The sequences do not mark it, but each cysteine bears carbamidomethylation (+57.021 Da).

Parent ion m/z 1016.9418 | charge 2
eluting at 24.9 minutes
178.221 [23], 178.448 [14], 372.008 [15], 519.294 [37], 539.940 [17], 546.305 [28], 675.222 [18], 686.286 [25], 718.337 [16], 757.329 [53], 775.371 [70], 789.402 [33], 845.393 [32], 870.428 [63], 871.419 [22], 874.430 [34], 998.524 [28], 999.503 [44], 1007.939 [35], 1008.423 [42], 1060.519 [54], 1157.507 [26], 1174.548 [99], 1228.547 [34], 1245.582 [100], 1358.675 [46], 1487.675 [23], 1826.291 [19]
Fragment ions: 546.31 y_4, 718.34 y_6, 775.37 y_7, 874.43 y_8, 1060.52 y_10, 1174.55 y_11, 1245.58 y_12, 1358.68 y_13, 845.39 y_16^2+, 675.22 b_7, 1157.51 y_11-NH3, 1228.55 y_12-NH3, 1007.94 parent-H2O^2+, 1008.42 parent-NH3^2+
Peptide call: GGNDSDELANGEVGGDRNEK - 90%
Elemental formula: C78H125N27O37
Calculated mass: 2031.8730 Da
Precursor error: -1.9 ppm
Matched intensity: 61%
Bonds covered: 9 of 19
Species: Homo sapiens
Residues the ladder does not order: G1-D4, S5-E7, G11-E12, G15-D16, R17-K20

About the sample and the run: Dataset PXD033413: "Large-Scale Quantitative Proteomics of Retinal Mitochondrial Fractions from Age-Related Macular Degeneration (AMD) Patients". Organism: Homo sapiens. RPE pellets freeze/thawed, differential centrifugation to organelle-enriched fraction; surfactant cocktail extraction, precipitation, on-pellet tryptic digestion; nano-LC (65 cm C18, 180 min) Orbitrap Fusion Lumos DDA, HCD, 240k MS1 (IonStar label-free). Sample details: material: retinal pigment epithelium, organelle-enriched fraction; clinical group: no AMD (Minnesota Grading System stage 1). Enzyme: trypsin. Which instrument? Orbitrap Fusion Lumos.